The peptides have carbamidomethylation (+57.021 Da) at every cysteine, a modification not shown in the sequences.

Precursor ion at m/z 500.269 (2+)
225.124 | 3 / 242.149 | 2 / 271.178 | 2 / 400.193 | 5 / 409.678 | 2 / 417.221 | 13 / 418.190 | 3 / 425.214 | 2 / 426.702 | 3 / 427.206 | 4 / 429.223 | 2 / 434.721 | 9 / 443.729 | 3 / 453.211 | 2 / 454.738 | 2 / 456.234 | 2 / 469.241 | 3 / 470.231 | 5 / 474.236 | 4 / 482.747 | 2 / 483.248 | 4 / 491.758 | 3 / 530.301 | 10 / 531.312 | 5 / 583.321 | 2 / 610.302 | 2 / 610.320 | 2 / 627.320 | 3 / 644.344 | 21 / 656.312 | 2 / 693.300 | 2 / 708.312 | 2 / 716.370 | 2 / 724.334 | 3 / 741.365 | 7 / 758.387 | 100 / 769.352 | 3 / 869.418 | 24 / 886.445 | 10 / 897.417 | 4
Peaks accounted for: 225.124 = b2-NH3, 242.149 = b2, 400.193 = y3-NH3, 417.221 = y3, 443.729 = y7 2+, 453.211 = b4-NH3, 470.231 = b4, 491.758 = precursor-NH3 2+, 530.301 = y4, 583.321 = b5, 627.320 = y5-NH3, 644.344 = y5, 741.365 = y6-NH3, 758.387 = y6, 869.418 = y7-NH3, 886.445 = y7
Putative peptide: LQNNLNQR
Estimated confidence: 99%
Alternatives: none
Elemental formula: C40H70N16O14; Explained intensity: 76%

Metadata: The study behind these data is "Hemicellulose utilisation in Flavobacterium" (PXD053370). Species: Flavobacterium sp. F52. Sample conditions: material: whole cells; medium: minimal A medium with glucose. Protease used: trypsin. For these measurements the instrument was Orbitrap Fusion.